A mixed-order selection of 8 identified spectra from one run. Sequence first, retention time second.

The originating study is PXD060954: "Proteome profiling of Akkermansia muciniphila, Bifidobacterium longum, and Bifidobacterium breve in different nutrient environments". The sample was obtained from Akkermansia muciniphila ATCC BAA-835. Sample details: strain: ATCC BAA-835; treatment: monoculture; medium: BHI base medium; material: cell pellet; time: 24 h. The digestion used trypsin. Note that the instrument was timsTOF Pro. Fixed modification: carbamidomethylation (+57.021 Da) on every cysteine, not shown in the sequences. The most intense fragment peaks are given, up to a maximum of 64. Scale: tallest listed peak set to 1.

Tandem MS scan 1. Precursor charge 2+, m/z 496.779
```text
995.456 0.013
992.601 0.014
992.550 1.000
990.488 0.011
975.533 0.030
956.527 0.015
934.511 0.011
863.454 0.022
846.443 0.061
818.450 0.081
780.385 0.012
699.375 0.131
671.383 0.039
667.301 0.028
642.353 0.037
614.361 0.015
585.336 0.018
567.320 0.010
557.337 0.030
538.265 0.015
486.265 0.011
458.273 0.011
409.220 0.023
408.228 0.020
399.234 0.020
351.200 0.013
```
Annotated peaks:
m/z 351.200: y3 +GFK
m/z 408.228: y4 +G
m/z 399.234: b3 +RLE
m/z 486.265: b4 +S
m/z 585.336: b5 +V
m/z 642.353: b6 +G
m/z 699.375: b7 +G
m/z 846.443: b8 +F
m/z 567.320: b5-H2O
m/z 458.273: a4
m/z 557.337: a5
m/z 614.361: a6
m/z 671.383: a7
m/z 818.450: a8
m/z 992.550: p
Interpretation: RLESVGGFK
Probability: 0.99
Eluted at 10.8 min

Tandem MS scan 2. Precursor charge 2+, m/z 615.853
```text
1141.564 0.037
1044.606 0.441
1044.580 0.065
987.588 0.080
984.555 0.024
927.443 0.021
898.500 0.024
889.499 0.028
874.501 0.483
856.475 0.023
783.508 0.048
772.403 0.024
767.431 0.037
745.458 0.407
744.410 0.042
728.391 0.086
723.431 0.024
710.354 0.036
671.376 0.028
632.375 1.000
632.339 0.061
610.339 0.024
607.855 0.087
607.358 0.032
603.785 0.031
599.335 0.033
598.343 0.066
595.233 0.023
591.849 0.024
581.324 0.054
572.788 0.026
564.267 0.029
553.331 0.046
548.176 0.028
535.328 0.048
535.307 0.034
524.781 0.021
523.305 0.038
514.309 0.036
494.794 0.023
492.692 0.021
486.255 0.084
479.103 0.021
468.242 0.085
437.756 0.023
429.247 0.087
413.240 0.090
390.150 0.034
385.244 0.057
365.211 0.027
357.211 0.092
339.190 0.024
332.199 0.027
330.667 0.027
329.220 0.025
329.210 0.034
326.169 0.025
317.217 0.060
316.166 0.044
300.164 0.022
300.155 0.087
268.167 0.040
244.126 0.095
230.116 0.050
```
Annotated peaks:
m/z 317.217: y3 +LGK
m/z 535.328: y5 +AF
m/z 632.375: y6 +P
m/z 745.458: y7 +L
m/z 874.501: y8 +E
m/z 437.756: y8(2+)
m/z 987.588: y9 +L
m/z 1044.606: y10 +G
m/z 244.126: b3 +SVG
m/z 357.211: b4 +L
m/z 486.255: b5 +E
m/z 599.335: b6 +L
m/z 767.431: b8 +PA
m/z 429.247: y8-NH3(2+)
m/z 468.242: b5-H2O
m/z 581.324: b6-H2O
m/z 300.155: internal-GLE
m/z 316.166: internal-PAF
m/z 413.240: internal-GLEL
Interpretation: SVGLELPAFLGK
Probability: 0.90
Eluted at 23.8 min

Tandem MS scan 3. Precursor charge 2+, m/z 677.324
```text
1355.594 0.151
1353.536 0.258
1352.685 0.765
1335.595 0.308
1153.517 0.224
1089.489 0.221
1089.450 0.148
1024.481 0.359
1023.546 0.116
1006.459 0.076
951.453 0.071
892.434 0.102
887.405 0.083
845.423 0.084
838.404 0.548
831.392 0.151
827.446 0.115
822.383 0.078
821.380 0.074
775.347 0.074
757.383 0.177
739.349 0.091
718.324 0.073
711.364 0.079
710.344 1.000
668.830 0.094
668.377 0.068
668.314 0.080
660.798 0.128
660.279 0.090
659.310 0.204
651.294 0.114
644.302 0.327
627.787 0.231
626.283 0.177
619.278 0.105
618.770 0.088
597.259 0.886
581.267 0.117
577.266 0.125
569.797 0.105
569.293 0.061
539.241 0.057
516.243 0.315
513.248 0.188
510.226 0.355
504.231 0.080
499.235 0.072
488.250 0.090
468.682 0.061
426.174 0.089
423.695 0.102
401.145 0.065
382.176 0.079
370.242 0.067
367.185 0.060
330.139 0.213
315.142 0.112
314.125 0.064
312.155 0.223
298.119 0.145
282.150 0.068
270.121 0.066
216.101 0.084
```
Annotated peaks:
m/z 510.226: y4
m/z 597.259: y5 +S
m/z 710.344: y6 +L
m/z 838.404: y7 +Q
m/z 1024.481: y8 +W
m/z 1153.517: y9 +E
m/z 577.266: y9(2+)
m/z 627.787: y10(2+) +T
m/z 516.243: b4
m/z 644.302: b5 +Q
m/z 757.383: b6 +L
m/z 330.139: y3-NH3
m/z 821.380: y7-NH3
m/z 1006.459: y8-H2O
m/z 504.231: y8-NH3(2+)
m/z 619.278: y10-NH3(2+)
m/z 312.155: b3-H2O
m/z 626.283: b5-H2O
m/z 488.250: a4
m/z 668.314: p-H2O(2+)
m/z 315.142: internal-WQ
m/z 822.383: y7-NH3 iso1
Interpretation: VTEWQLSYDGR
Probability: 0.99
Apparently also in the isolation window: KIQPSCIIWGAGHYGDAR/3 at m/z 677.01, with b3 370.242, y5 581.267, y6 718.324, y7 775.347
Eluted at 15.9 min

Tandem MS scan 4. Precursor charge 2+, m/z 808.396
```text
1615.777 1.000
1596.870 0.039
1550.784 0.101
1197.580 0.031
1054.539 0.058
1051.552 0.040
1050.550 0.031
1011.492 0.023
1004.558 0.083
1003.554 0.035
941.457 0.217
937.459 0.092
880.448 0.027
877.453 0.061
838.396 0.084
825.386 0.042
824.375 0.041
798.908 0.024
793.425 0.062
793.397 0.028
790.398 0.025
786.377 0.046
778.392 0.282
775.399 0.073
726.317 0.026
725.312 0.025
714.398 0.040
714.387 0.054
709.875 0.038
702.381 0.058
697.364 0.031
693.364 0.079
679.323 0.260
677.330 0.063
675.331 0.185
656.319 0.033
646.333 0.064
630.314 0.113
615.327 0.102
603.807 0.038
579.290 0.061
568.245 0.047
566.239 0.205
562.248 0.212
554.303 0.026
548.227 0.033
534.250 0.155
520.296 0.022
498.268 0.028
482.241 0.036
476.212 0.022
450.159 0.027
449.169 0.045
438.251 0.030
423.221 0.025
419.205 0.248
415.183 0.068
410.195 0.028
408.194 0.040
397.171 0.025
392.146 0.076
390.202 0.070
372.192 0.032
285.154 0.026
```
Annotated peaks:
m/z 419.205: y3 +PM[Oxidation]R
m/z 566.239: y4 +M[Oxidation]
m/z 679.323: y5 +L
m/z 778.392: y6 +V
m/z 941.457: y7 +Y
m/z 1054.539: y8 +L
m/z 415.183: b4
m/z 562.248: b5 +F
m/z 675.331: b6 +L
m/z 838.396: b7 +Y
m/z 937.459: b8 +V
m/z 1050.550: b9 +L
m/z 1197.580: b10 +M[Oxidation]
m/z 548.227: y4-H2O
m/z 615.327: y5-CH4SO
m/z 714.398: y6-CH4SO
m/z 877.453: y7-CH4SO
m/z 397.171: b4-H2O
m/z 534.250: a5
m/z 1615.777: p
m/z 372.192: internal-EFL-H2O
m/z 390.202: internal-EFL
m/z 392.146: internal-DEF
m/z 1051.552: b9 iso1
Interpretation: IGDEFLYVLM[Oxidation]PM[Oxidation]R
Probability: 0.99
Eluted at 23.0 min

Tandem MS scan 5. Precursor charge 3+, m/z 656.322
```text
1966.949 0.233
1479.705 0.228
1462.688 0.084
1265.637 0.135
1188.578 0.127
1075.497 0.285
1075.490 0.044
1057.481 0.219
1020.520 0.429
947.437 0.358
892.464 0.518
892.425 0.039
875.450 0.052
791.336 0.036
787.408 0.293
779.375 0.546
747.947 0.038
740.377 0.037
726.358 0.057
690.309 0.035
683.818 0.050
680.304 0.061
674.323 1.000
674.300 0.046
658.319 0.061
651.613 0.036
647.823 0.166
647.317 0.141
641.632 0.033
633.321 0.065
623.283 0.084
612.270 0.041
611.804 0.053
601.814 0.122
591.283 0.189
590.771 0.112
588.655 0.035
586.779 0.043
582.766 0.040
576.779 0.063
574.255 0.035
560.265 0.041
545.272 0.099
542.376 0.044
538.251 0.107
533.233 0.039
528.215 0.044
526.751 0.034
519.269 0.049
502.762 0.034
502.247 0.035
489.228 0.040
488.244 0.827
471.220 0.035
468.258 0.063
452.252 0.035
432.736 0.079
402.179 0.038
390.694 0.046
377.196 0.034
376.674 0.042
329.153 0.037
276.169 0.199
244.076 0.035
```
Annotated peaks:
m/z 276.169: y2 +TR
m/z 488.244: y4 +PD
m/z 674.323: y5 +W
m/z 787.408: y6 +L
m/z 947.437: y7 +C
m/z 1075.497: y8 +Q
m/z 538.251: y8(2+)
m/z 1188.578: y9 +I
m/z 623.283: b6
m/z 680.304: b7 +G
m/z 779.375: b8 +V
m/z 892.464: b9 +I
m/z 1020.520: b10 +Q
m/z 590.771: b11(2+) +C
m/z 647.317: b12(2+) +L
m/z 1479.705: b13 +W
m/z 471.220: y4-NH3
m/z 329.153: y5-NH3(2+)
m/z 1057.481: y8-H2O
m/z 502.247: b10-NH3(2+)
m/z 1462.688: b13-NH3
m/z 1966.949: p
m/z 402.179: internal-IQC
m/z 647.823: b12(2+) iso1
Interpretation: GNNHSLGVIQCLWPDTR
Probability: 0.99
Eluted at 20.4 min

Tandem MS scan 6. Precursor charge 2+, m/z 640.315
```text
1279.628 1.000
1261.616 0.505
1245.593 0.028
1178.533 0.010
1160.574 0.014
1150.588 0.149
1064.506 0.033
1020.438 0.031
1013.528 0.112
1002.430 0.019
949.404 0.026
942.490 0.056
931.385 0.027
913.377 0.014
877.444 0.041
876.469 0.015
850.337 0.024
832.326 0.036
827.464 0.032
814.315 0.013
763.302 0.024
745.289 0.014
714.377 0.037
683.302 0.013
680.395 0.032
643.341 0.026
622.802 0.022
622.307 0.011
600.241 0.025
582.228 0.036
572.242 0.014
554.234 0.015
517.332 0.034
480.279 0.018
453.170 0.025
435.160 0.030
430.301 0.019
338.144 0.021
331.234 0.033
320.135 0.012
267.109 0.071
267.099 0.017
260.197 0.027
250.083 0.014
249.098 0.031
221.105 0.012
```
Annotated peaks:
m/z 260.197: y2 +LK
m/z 331.234: y3 +A
m/z 430.301: y4 +V
m/z 517.332: y5 +S
m/z 680.395: y6 +Y
m/z 827.464: y7 +F
m/z 942.490: y8 +D
m/z 1013.528: y9 +A
m/z 1150.588: y10 +H
m/z 267.109: b2 +EH
m/z 338.144: b3 +A
m/z 453.170: b4 +D
m/z 600.241: b5 +F
m/z 763.302: b6 +Y
m/z 850.337: b7 +S
m/z 949.404: b8 +V
m/z 1020.438: b9 +A
m/z 249.098: b2-H2O
m/z 320.135: b3-H2O
m/z 435.160: b4-H2O
m/z 582.228: b5-H2O
m/z 745.289: b6-H2O
m/z 832.326: b7-H2O
m/z 931.385: b8-H2O
m/z 1002.430: b9-H2O
m/z 572.242: a5
m/z 1279.628: p
Interpretation: EHADFYSVALK
Probability: 0.99
Apparently also in the isolation window: VDGEYAYGYLK/2 at m/z 639.30, with y4 480.279, y5 643.341, y6 714.377, y7 877.444, y10 1178.533
Eluted at 15.1 min

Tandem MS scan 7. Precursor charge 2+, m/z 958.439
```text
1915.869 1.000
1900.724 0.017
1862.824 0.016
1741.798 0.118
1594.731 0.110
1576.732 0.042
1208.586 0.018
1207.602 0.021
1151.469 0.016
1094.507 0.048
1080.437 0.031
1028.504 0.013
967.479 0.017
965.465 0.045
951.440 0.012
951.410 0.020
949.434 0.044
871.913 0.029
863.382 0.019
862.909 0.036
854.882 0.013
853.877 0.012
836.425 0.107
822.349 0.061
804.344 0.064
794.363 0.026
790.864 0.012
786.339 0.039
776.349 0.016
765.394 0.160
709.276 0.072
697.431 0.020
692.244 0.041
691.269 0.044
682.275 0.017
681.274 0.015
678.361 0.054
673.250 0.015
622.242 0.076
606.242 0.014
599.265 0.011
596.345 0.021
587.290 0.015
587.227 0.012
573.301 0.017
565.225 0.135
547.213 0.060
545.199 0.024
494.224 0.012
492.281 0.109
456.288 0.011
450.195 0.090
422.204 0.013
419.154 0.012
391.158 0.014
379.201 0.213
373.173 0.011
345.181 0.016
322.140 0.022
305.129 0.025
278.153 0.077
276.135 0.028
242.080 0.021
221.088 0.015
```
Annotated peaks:
m/z 278.153: y2 +MK
m/z 379.201: y3 +T
m/z 492.281: y4 +I
m/z 678.361: y5 +W
m/z 765.394: y6 +S
m/z 836.425: y7 +A
m/z 965.465: y8 +E
m/z 1094.507: y9 +E
m/z 1207.602: y10 +L
m/z 1594.731: y14
m/z 1741.798: y15 +F
m/z 322.140: b3 +SSF
m/z 450.195: b4 +Q
m/z 565.225: b5 +D
m/z 622.242: b6 +G
m/z 709.276: b7 +S
m/z 822.349: b8 +L
m/z 951.410: b9 +E
m/z 1080.437: b10 +E
m/z 1151.469: b11 +A
m/z 1576.732: y14-H2O
m/z 862.909: y15-NH3(2+)
m/z 547.213: b5-H2O
m/z 691.269: b7-H2O
m/z 692.244: b7-NH3
m/z 804.344: b8-H2O
m/z 422.204: a4
m/z 794.363: a8
m/z 949.434: p-H2O(2+)
m/z 1915.869: p
m/z 276.135: internal-FQ
m/z 391.158: internal-FQD
Interpretation: SSFQDGSLEEASWITMK
Probability: 0.99
Eluted at 20.7 min

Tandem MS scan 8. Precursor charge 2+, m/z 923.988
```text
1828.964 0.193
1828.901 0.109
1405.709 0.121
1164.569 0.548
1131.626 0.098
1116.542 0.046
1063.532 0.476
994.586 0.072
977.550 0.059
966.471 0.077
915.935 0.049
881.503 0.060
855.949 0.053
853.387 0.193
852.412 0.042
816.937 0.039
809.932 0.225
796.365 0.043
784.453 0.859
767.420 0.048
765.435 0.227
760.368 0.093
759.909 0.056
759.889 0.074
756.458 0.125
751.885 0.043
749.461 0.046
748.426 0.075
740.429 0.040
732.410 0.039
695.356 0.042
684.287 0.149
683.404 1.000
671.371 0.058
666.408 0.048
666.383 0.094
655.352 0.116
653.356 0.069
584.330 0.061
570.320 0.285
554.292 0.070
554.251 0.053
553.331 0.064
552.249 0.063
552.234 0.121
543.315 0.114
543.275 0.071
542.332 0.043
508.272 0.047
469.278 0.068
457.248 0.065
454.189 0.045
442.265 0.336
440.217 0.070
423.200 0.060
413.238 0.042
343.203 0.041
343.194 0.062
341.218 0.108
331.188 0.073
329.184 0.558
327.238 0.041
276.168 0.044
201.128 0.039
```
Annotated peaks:
m/z 276.168: y2 +TR
m/z 423.200: y3 +M[Oxidation]
m/z 552.249: y4 +E
m/z 796.365: y6 +LM
m/z 853.387: y7 +G
m/z 966.471: y8 +I
m/z 1063.532: y9 +P
m/z 1164.569: y10 +T
m/z 1405.709: y12 +QI
m/z 759.909: y13(2+) +L
m/z 329.184: b3 +TQV
m/z 442.265: b4 +L
m/z 570.320: b5 +Q
m/z 683.404: b6 +I
m/z 784.453: b7 +T
m/z 881.503: b8 +P
m/z 994.586: b9 +I
m/z 666.383: b6-NH3
m/z 767.420: b7-NH3
m/z 977.550: b9-NH3
m/z 756.458: a7
m/z 341.218: internal-QVL
m/z 343.194: internal-QIT
m/z 469.278: internal-QVLQ
Interpretation: TQVLQITPIGLMEM[Oxidation]TR
Probability: 0.98
Eluted at 23.9 min